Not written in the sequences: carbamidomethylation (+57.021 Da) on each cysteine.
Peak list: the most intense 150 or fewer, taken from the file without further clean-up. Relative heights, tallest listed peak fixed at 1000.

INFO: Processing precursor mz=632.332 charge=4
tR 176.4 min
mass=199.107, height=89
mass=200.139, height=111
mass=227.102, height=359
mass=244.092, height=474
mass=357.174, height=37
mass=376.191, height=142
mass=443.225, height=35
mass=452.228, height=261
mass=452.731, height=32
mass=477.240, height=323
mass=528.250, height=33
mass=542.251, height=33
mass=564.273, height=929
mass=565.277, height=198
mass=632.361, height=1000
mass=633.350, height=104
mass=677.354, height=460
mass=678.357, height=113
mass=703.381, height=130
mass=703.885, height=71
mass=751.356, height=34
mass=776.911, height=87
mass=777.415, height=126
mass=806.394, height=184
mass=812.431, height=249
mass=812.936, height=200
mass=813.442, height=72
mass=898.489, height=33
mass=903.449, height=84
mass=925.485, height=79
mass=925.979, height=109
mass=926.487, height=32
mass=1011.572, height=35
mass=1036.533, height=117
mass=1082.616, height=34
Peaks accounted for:
ion	m/z
y3	376.191
y4	477.240
y5	564.273
y6	677.354
y7	806.394
y8	903.449
y8²⁺	452.228
b2	244.092
b3	357.174
b5	542.251
b13²⁺	703.381
b14²⁺	776.911
b15²⁺	812.431
b17²⁺	925.485
y8-H2O²⁺	443.225
internal PE-CO	199.107
internal PE	227.102
y8²⁺ 13C	452.731
y5 13C	565.277
y6 13C	678.357
b13²⁺ 13C	703.885
b14²⁺ 13C	777.415
b15²⁺ 13C	812.936
b15²⁺ 13C2	813.442
b17²⁺ 13C	925.979
b17²⁺ 13C2	926.487
Likeliest peptide: DQLNAALKPHGLFFAPELSTSNR
Estimated confidence: 0.99
Competing matches: -
Molecular formula: C113H176N32O34
Matched intensity: 77%
Cleavages seen: 11 of 22
Organism: Pseudomonas putida
Precursor neutral mass: 2525.299 Da
Residues whose order the peaks leave open: D1-Q2, N4-A5, A6-F13, S21-R23

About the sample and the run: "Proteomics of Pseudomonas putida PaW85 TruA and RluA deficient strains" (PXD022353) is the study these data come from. The analysed material came from Pseudomonas putida KT2440. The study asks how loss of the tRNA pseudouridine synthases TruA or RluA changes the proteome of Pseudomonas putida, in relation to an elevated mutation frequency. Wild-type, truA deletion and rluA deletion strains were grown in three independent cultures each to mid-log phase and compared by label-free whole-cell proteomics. Sample conditions: strain: PaW85 (KT2440 isogenic); material: whole cells; genotype: rluA deletion; medium: M9 glucose + casamino acids; time: mid-log phase. Protein digestion was performed with trypsin. Data were collected on LTQ Orbitrap XL.